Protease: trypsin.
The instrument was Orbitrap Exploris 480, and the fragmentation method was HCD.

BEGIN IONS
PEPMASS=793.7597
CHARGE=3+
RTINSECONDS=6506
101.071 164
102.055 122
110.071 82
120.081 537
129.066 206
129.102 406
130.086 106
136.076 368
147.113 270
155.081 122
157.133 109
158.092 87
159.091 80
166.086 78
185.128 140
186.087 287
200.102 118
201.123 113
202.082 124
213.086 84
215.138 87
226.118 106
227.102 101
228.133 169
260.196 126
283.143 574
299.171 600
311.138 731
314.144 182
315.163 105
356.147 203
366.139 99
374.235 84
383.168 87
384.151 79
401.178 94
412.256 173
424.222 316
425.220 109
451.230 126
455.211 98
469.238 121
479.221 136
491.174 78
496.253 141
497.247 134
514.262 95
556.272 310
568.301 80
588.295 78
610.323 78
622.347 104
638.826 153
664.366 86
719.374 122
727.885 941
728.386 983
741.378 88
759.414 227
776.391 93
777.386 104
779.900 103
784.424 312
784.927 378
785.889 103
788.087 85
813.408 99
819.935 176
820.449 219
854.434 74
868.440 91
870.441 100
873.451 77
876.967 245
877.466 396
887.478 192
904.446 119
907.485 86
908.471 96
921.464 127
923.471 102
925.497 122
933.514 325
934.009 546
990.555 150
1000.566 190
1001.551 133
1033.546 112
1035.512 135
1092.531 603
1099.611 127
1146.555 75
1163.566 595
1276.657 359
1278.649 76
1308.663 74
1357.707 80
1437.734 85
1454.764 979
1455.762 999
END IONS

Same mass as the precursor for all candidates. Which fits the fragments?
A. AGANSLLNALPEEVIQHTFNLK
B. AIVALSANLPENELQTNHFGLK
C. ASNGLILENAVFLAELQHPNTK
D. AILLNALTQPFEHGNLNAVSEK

It is A, AGANSLLNALPEEVIQHTFNLK. b and y ion matches: 22 for A, 3 for B, 1 for C and 2 for D.

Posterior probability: 99%
Interpreted peaks: y12 13C 1455.762, y12++ 13C 728.386, y12 1454.764, y12++ 727.885, internal LNA 299.171, y16++ 13C 934.009, immonium F 120.081, y1-H2O 129.102, y15++ 13C 877.466, y13++ 13C 784.927, y16++ 933.514, y13++ 784.424, y1 147.113, y15++ 876.967, y6 759.414, b2 129.066, internal PEE 356.147, y7 887.478, y8 1000.566, b4 314.144, y14++ 819.935, internal LLNA 412.256, a2 101.071, b6-H2O 496.253, b18-NH3++ 921.464, y9 1099.611, y2 260.196, b10 925.497, immonium E 102.055, y12-NH3++ 719.374, b3 200.102, y1-NH3 130.086, internal NSL 315.163, y5 622.347, y7-NH3 870.441, internal PEEV 455.211, b10-NH3 908.471, b6 514.262, b5 401.178, y15-NH3++ 868.440, b8 741.378, b5-H2O 383.168, b10-H2O 907.485, precursor-NH3+++ 788.087, y12-NH3 1437.734, y3 374.235, immonium H 110.071, y11 1357.707, internal PEEVI 568.301, b5-NH3 384.151, b7-NH3 610.323